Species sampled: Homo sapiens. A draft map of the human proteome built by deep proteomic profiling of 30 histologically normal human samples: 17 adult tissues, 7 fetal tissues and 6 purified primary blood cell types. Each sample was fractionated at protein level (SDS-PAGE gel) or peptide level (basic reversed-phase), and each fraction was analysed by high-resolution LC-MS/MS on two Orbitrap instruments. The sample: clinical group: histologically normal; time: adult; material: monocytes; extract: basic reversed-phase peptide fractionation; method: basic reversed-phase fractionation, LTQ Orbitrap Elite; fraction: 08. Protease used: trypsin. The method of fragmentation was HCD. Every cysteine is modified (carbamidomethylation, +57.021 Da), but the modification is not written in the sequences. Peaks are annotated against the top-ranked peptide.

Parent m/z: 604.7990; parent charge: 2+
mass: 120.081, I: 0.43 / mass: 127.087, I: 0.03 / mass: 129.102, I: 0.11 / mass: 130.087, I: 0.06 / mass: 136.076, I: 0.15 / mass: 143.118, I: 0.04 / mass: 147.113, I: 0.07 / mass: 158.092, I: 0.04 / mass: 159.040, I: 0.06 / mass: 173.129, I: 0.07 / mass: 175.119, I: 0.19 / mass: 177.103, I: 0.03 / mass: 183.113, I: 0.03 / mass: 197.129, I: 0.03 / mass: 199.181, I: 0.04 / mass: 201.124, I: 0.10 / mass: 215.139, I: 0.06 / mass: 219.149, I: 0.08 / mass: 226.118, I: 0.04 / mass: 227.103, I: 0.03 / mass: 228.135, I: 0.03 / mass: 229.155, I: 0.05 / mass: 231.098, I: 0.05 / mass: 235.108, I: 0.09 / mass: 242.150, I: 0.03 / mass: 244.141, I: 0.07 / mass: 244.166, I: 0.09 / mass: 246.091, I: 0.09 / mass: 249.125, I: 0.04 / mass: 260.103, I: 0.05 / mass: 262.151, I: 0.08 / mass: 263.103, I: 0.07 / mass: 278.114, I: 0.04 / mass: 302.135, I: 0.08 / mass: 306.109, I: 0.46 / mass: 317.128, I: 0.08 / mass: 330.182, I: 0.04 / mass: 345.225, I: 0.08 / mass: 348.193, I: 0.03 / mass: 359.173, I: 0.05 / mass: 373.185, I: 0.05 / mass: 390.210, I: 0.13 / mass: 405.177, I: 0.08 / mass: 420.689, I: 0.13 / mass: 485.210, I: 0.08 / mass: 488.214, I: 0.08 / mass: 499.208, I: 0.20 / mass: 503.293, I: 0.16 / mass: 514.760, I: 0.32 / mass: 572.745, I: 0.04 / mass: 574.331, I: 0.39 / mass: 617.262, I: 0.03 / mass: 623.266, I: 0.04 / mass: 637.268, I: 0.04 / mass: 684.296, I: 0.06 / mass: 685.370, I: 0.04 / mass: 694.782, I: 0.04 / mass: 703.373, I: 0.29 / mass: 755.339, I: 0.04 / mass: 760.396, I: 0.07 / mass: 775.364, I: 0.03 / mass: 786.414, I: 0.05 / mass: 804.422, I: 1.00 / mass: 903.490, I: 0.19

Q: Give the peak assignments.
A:
175.119: y1
262.151: y2
390.210: y3
503.293: y4
574.331: y5
703.373: y6
804.422: y7
903.490: y8
159.040: b1
306.109: b2
405.177: b3
158.092: y1-17
244.141: y2-18
373.185: y3-17
685.370: y6-18
786.414: y7-18
488.214: b4-18
617.262: b5-18
278.114: a2
173.129: int(VT-28)
183.113: int(VT-18)
201.124: int(VT)
231.098: int(TE)
242.150: int(LQ)
302.135: int(TEA)
330.182: int(FVT-18)
348.193: int(FVT)
120.081: immonium F

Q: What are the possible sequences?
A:
* [+43.0058]-DFVTEALQSR (very strong, 99%)

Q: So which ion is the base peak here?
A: m/z 804.422, ion y7, the last 7 residues (TEALQSR), charge 1+.

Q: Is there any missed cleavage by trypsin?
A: Count: 0.

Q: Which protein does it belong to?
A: Phosphomevalonate kinase (PMVK, Q15126), residues 23 to 32.